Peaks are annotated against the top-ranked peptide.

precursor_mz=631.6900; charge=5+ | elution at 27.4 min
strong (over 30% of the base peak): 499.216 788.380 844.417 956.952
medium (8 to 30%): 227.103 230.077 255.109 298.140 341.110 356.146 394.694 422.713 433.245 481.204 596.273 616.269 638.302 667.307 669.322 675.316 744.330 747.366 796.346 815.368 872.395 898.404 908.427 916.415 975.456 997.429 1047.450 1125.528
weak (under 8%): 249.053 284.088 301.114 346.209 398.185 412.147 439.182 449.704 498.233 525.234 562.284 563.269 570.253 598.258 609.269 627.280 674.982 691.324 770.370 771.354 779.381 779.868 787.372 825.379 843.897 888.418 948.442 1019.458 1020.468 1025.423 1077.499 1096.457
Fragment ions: {"433.245": "y4", "562.284": "y5 +E", "691.324": "y6 +E", "788.380": "y7 +P", "394.694": "y7(2+)", "779.381": "y14(2+)", "843.897": "y15(2+) +E", "908.427": "y16(2+) +E", "956.952": "y17(2+) +P", "638.302": "y17(3+)", "770.370": "y7-18", "771.354": "y7-17", "948.442": "y17-17(2+)", "255.109": "b3-18", "498.233": "b5-18", "499.216": "b5-17", "596.273": "b6-17", "667.307": "b7-17", "796.346": "b8-17", "398.185": "b8-18(2+)", "1025.423": "b11-17", "1096.457": "b12-17", "230.077": "internal GDG", "298.140": "internal PAE", "301.114": "internal GDGA", "356.146": "internal PEE"}
Best candidate: QGSKDPAEGDGAQPEETPRDGDKPEETQGK isolated at M+1 (possible); QGSKDPAEGDGAQ(deam)PEETPRDGDKPEETQGK (unlikely); Q(deam)GSKDPAEGDGAQPEETPRDGDKPEETQGK (unlikely)
Protein match: Neutral alpha-glucosidase AB (GANAB, Q14697)
Location: 188-217
Taxon: Homo sapiens

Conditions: The sample is from Homo sapiens. Sample details: material: colon mucosa biopsy (sigmoid); clinical group: healthy control; method: nanoLC C18, Q Exactive Plus, positive DDA, label-free. Precursors were fragmented using HCD.